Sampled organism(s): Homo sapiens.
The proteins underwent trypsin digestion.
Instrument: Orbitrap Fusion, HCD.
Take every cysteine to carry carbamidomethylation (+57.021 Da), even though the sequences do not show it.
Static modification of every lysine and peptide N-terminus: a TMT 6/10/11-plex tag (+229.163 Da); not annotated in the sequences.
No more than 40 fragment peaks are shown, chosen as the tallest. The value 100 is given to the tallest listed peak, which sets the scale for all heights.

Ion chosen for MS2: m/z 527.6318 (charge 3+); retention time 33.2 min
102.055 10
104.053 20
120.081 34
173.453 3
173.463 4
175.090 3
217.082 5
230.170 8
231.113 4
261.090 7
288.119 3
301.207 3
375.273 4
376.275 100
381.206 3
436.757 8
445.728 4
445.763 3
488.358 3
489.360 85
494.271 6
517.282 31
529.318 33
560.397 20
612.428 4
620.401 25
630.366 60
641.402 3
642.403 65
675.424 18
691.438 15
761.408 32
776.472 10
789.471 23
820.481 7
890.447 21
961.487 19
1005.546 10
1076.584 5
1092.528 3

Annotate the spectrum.
y1 +K at 376.275, y2 +L at 489.360, y3 +M at 620.401, y4 +A at 691.438, y5 +E at 820.481, b1 +A at 301.207, b3 +TD at 517.282, b4 +I at 630.366, b5 +M at 761.408, b6 +E at 890.447, b7 +A at 961.487, b8 +M at 1092.528, internal TD at 217.082, internal ME at 261.090, imm(E) at 102.055, imm(M) at 104.053, intact tag at 230.170

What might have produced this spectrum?
ATDIMEAMLK - high

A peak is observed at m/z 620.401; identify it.
The m/z 620.401 peak is y3, meaning the last 3 residues (MLK), charge 1+.

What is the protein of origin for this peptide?
A-kinase anchor protein 4 (AKAP4, Q5JQC9), residues 419 to 428.